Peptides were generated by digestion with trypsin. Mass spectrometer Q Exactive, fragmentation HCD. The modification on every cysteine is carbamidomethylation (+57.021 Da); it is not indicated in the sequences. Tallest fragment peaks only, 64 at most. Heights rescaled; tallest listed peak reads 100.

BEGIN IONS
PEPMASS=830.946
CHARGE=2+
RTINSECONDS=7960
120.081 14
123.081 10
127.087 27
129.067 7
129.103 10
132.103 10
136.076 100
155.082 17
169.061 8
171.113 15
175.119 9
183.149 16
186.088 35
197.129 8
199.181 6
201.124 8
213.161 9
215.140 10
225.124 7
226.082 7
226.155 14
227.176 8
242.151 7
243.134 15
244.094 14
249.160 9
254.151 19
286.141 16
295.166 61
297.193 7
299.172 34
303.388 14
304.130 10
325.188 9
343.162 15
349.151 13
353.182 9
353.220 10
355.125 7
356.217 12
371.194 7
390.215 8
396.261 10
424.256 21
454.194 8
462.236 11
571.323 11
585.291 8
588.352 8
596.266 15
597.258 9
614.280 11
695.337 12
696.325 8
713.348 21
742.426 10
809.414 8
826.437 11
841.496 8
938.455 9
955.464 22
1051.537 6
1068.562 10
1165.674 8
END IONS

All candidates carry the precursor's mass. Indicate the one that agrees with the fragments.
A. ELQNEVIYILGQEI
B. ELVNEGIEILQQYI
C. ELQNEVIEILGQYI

C, which is ELQNEVIEILGQYI.

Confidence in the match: near certain
Labelled peaks:
Y immonium: 136.076
y2: 295.166
int(GQ): 186.088
int(LGQ): 299.172
b6: 713.348
b2: 243.134
b5-H2O: 596.266
int(NEV): 343.162
int(LG): 171.113
int(NE): 244.094
int(GQY): 349.151
b6-H2O: 695.337
int(IEI): 356.217
y4-H2O: 462.236
b5: 614.280
b7: 826.437
y1: 132.103
b9: 1068.562
a2: 215.140
b8-NH3: 938.455
int(VI): 213.161
b3-H2O: 353.182
b5-NH3: 597.258
b7-NH3: 809.414
b6-NH3: 696.325
int(IL): 227.176
int(LQ): 242.151
int(NE-H2O): 226.082
b2-H2O: 225.124
b3: 371.194
b9-NH3: 1051.537
int(IL-CO): 199.181